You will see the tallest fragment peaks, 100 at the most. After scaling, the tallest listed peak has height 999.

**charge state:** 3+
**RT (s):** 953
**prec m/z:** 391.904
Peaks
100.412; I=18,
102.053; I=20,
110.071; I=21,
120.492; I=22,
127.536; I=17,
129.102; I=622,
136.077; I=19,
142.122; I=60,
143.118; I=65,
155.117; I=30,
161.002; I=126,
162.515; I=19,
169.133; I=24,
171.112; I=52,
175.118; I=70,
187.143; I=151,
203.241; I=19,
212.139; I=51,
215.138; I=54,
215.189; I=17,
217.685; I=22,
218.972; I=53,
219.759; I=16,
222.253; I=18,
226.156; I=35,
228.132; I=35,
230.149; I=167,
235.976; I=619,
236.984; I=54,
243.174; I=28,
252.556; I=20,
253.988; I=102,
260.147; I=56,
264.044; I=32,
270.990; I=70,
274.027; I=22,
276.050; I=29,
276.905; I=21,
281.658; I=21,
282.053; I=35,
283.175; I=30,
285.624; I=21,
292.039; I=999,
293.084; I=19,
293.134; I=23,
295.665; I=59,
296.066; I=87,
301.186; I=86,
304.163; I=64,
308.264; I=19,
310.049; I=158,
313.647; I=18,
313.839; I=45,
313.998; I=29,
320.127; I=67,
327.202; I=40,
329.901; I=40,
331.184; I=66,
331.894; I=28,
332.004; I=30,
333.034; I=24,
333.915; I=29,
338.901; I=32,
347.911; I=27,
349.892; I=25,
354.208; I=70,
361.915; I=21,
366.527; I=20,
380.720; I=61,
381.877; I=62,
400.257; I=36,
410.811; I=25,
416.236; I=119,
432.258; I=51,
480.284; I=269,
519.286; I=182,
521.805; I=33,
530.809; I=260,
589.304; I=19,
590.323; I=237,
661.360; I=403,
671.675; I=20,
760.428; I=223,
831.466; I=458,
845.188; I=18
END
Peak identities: y1 175.12, y2 304.16, y3 432.26, y4 519.29, y4++ 260.15, y5 590.32, y5++ 295.67, y6 661.36, y6++ 331.18, y7 760.43, y7++ 380.72, y8 831.47, y8++ 416.24, y9++ 480.28, y10++ 530.81, y10+++ 354.21, b2 215.14, y10-H2O++ 521.81, a2 187.14, int(TKA-H2O) 283.18, int(TKA) 301.19, int(TKAV) 400.26, immonium E 102.05
Putative peptide: ITKAVAASKER - near certain
Chemical formula: C50H92N16O16
Explained intensity: 40%
Backbone bonds with an ion: 10 of 10
Order not fixed by the main ion series: none

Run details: The biological source of the sample is Homo sapiens. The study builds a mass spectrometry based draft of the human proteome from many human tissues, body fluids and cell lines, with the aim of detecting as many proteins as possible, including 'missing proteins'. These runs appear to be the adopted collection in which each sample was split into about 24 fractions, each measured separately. The spectra were recorded with HCD fragmentation.